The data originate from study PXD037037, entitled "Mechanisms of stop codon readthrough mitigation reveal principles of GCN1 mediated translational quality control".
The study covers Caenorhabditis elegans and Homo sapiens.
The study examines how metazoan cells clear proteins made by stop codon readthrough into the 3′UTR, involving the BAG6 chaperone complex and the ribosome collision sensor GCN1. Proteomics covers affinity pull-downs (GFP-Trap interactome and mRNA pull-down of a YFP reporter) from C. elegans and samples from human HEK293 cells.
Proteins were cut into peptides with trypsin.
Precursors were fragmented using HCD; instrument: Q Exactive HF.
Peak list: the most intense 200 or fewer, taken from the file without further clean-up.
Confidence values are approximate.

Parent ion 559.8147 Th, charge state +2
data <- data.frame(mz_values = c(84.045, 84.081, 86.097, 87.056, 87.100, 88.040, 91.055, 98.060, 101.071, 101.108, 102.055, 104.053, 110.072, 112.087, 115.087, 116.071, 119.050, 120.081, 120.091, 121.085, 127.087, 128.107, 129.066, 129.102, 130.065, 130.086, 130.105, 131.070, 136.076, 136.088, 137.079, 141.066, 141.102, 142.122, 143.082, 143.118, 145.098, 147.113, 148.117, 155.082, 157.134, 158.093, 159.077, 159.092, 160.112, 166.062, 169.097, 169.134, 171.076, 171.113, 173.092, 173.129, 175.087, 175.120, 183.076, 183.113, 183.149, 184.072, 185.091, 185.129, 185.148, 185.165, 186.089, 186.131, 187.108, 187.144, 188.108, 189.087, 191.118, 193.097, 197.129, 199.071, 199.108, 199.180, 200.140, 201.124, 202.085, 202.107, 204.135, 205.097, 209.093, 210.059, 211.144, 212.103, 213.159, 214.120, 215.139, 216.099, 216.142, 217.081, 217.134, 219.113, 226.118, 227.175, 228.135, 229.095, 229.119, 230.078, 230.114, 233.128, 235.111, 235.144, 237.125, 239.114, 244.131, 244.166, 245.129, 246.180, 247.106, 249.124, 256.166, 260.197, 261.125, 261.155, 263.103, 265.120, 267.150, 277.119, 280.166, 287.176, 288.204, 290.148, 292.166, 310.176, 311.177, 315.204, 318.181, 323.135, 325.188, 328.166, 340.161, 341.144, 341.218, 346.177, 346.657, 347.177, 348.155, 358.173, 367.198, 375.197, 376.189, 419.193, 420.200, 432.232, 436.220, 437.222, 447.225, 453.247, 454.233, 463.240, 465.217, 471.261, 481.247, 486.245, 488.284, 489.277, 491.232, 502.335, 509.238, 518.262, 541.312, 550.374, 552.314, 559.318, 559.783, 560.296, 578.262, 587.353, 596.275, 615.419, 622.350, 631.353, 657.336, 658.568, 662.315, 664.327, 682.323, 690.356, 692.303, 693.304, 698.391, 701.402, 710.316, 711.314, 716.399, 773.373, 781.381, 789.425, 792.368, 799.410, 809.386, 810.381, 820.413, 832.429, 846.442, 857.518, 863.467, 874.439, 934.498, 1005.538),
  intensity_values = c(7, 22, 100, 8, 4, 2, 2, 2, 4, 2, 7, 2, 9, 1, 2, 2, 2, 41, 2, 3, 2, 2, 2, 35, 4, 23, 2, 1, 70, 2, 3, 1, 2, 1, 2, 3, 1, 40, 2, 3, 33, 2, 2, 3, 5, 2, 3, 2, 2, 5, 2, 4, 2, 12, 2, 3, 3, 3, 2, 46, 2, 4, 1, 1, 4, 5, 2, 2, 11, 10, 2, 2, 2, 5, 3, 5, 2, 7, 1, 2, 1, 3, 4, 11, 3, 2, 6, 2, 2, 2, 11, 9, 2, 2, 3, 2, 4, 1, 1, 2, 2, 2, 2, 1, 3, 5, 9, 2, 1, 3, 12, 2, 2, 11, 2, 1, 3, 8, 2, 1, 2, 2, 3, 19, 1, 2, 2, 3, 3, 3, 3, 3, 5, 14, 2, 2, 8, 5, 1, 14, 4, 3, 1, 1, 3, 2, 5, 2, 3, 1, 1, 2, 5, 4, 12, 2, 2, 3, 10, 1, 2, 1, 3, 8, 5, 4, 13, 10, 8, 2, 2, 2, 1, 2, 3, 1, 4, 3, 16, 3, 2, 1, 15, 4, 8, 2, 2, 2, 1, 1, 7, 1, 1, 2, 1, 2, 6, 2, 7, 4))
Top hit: IAAFEVLNNK, probability 99%
PTMs: none
Precursor mass error: +1.5 ppm
Matched intensity: 50%
Bonds covered: 9 of 9
Neutral mass: 1117.615 Da
Annotation:
ion	m/z
y1	147.11
y2	261.16
y3	375.20
y4	488.28
y5	587.35
y6	716.40
y7	863.47
y7++	432.23
y8	934.50
y9	1005.54
b2	185.13
b3	256.17
b6	631.35
y1-H2O	129.10
y1-NH3	130.09
y2-NH3	244.13
y3-NH3	358.17
y4-NH3	471.26
y6-H2O	698.39
y7-NH3	846.44
a2	157.13
int AA-CO	115.09
int AA	143.08
int VL-CO	185.17
int AF-CO	191.12
int LN-CO	200.14
int EV-CO	201.12
int VL	213.16
int AF	219.11
int LN	228.14
int NN	229.10
int EV	229.12
int FE-CO	249.12
int FE	277.12
int AAF	290.15
int AFE	348.16
int FEV	376.19
int AAFE	419.19
int AFEV	447.23
E-H2O immonium	84.05
K-NH3 immonium	84.08
L/I immonium	86.10
N immonium	87.06
K immonium	101.11
E immonium	102.06
F immonium	120.08
L/I immonium isotope	87.10
F immonium isotope	121.09
y1-H2O isotope	130.11
y1 isotope	148.12
int AAFE isotope	420.20